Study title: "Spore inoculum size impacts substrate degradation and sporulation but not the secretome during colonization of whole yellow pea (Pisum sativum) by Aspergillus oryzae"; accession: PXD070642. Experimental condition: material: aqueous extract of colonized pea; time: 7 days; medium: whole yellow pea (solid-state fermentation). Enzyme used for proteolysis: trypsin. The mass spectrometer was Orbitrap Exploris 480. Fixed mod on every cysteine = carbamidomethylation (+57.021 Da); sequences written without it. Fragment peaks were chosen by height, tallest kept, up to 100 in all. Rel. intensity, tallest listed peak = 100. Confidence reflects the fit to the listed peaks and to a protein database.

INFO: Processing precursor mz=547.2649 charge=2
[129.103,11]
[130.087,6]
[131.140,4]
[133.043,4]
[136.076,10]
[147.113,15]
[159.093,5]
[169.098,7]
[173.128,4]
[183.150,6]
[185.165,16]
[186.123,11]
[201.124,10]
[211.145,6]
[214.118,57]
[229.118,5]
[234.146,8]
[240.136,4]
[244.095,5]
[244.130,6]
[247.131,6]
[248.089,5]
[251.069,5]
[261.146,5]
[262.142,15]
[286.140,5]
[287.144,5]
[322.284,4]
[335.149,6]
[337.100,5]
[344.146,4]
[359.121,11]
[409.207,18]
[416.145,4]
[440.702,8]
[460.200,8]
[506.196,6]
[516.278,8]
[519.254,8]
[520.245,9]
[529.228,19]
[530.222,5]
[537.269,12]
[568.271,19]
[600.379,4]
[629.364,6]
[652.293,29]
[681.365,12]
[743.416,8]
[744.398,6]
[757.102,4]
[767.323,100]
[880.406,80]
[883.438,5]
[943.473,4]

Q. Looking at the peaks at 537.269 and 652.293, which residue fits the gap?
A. The match is aspartate (D): gap 115.024, residue mass 115.027.

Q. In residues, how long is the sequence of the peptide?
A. 10 residues.

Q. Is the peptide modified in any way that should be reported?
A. No modifications to list.

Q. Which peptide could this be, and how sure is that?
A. {"GGVIDDQFDK": "90%"}

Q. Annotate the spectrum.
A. 147.113 is y1 +K; 262.142 is y2 +D; 409.207 is y3 +F; 537.269 is y4 +Q; 652.293 is y5 +D; 767.323 is y6 +D; 880.406 is y7 +I; 440.702 is y7++; 214.118 is b3 +GGV; 129.103 is y1-H2O; 130.087 is y1-NH3; 244.130 is y2-H2O; 519.254 is y4-H2O; 520.245 is y4-NH3; 186.123 is a3; 201.124 is internal-ID-CO; 229.118 is internal-ID; 244.095 is internal-DQ; 344.146 is internal-IDD; 359.121 is internal-DDQ

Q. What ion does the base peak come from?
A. The peak at m/z 767.323 is the ion y6, which here means the last 6 residues (DDQFDK), charge 1+.

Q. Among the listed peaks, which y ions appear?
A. y1, y2, y3, y4, y5, y6 and y7.

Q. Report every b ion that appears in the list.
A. b3.

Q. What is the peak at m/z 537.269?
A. The peak at m/z 537.269 belongs to y4, i.e. the last 4 residues (QFDK), charge 1+.